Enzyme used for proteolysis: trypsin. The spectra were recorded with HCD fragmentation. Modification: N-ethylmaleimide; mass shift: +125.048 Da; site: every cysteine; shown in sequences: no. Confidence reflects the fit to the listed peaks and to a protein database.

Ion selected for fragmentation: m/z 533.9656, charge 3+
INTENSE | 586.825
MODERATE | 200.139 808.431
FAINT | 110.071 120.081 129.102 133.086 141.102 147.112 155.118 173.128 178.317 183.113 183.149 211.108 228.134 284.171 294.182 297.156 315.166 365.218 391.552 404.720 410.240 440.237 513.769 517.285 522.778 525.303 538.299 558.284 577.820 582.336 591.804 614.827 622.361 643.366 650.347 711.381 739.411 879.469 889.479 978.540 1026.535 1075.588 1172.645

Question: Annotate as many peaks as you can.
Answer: 586.825 (y11^2), 200.139 (a2), 808.431 (y7), 404.720 (y7^2), 228.134 (b2), 297.156 (b3-18), 577.820 (y11-18^2), 538.299 (y10^2), 1075.588 (b11), 365.218 (int. PPVA), 879.469 (y8), 410.240 (b4-18), 294.182 (int. PPV), 1172.645 (y11), 643.366 (y12^2), 582.336 (y5), 110.071 (H immonium), 622.361 (b6), 440.237 (y8^2), 315.166 (b3), 525.303 (b5), 147.112 (y1), 284.171 (y2), 711.381 (y6), 129.102 (y1-18), 211.108 (b2-17), 978.540 (y9)

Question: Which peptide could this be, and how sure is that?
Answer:
- NLSIPPVAPEGLQHK - very high

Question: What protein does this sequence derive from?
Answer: Pyruvate kinase (Rt10032_c21g6476, A0A511KQ11, Rhodotorula toruloides), residues 57 to 71 (not unique: other genes encoding it, 2).

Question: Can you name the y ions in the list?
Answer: y1, y2, y5, y6, y7, y8, y9, y10, y11 and y12.

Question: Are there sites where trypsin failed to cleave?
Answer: Missed sites: 0.